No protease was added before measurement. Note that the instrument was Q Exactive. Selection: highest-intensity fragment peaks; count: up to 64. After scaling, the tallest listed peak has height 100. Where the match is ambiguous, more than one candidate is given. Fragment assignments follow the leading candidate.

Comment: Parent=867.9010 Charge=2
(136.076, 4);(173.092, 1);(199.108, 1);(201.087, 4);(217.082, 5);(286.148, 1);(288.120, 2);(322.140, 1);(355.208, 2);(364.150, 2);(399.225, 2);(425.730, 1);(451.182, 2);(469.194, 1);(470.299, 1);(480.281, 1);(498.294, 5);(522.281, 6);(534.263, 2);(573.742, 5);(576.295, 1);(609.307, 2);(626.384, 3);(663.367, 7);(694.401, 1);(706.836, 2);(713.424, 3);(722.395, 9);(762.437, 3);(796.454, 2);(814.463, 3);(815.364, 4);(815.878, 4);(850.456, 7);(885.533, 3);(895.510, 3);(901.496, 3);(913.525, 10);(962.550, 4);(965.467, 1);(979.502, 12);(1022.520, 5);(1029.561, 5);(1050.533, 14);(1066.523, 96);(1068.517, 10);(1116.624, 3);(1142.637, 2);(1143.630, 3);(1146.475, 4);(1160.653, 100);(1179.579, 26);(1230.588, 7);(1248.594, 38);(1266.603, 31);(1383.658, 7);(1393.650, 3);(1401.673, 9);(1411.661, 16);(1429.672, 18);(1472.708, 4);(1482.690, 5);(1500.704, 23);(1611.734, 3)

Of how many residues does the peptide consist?
Residue count: 15.

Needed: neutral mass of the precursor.
Multiplying (m/z − 1.00728) by 2 gives a neutral mass of 1733.787 Da.

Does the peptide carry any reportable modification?
Nope.

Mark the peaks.
469.194 y4; 286.148 b2 +ER; 522.281 b4 +HV; 609.307 b5 +S; 722.395 b6 +I; 850.456 b7 +Q; 425.730 b7^2+; 979.502 b8 +E; 1050.533 b9 +A; 1179.579 b10 +E; 1266.603 b11 +S; 1429.672 b12 +Y; 1500.704 b13 +A; 815.364 b14^2+ +E; 217.082 y2-H2O; 288.120 y3-H2O; 451.182 y4-H2O; 1248.594 b11-H2O; 1411.661 b12-H2O; 706.836 b12-NH3^2+; 1482.690 b13-H2O; 1611.734 b14-H2O; 694.401 a6; 1401.673 a12; 1472.708 a13; 173.092 int. EA-CO; 201.087 int. EA; 322.140 int. SYA; 364.150 int. YAE; 136.076 imm. Y

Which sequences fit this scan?
ERHVSIQEAESYAES
Conf.: 0.99

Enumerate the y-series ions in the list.
y4.

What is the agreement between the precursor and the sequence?
The calculated m/z equals 867.9001; accordingly, the error equals +1.0 ppm.

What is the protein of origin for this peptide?
Ras-related protein Rab-21 (RAB21, Q9UL25), residues 139 to 153.

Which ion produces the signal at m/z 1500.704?
The ion b13 gives the peak at m/z 1500.704; it corresponds to the first 13 residues (ERHVSIQEAESYA), charge 1+.